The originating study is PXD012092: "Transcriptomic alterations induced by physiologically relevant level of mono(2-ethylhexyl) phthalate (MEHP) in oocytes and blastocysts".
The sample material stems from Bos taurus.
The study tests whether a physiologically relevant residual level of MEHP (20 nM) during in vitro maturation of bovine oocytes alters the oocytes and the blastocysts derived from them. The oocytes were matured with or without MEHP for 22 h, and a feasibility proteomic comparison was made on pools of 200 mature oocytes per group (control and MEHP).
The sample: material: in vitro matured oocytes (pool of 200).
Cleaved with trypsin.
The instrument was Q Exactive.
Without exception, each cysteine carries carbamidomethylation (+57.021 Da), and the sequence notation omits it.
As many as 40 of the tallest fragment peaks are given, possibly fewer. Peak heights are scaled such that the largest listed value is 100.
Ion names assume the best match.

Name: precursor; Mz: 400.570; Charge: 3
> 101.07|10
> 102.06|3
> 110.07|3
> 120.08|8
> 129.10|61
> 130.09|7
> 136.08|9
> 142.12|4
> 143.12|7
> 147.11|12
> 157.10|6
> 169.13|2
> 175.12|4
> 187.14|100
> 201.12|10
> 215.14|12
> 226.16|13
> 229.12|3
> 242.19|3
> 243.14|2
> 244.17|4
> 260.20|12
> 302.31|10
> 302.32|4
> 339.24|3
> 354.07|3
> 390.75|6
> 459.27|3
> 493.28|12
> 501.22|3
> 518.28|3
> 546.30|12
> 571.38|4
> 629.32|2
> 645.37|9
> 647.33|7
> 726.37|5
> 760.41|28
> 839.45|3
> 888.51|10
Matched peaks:
102.06	Imm-E
129.10	y1-H2O
130.09	y1-NH3
147.11	y1
187.14	a2
215.14	b2
226.16	int. PK
242.19	y2-H2O
243.14	int. LE
260.20	y2
339.24	int. LPK
493.28	y8++
501.22	int. LEEE
518.28	y4
629.32	y5-H2O
647.33	y5
726.37	int. PKLEEE
760.41	y6
888.51	y7
Likeliest peptide: TLPKLEEELK
Confidence: very high, 99%
Modifications: none
Elemental formula: C54H94N12O18
Theoretical neutral mass: 1198.6809 Da
Matched intensity: 70%
Bond coverage: 7 of 9
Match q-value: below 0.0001
Protein match: Protein regulator of cytokinesis 1 (PRC1, A0AAA9TTC5)
Residues: 398-407
Protein's organism: Bos taurus
Neutral mass: 1198.688 Da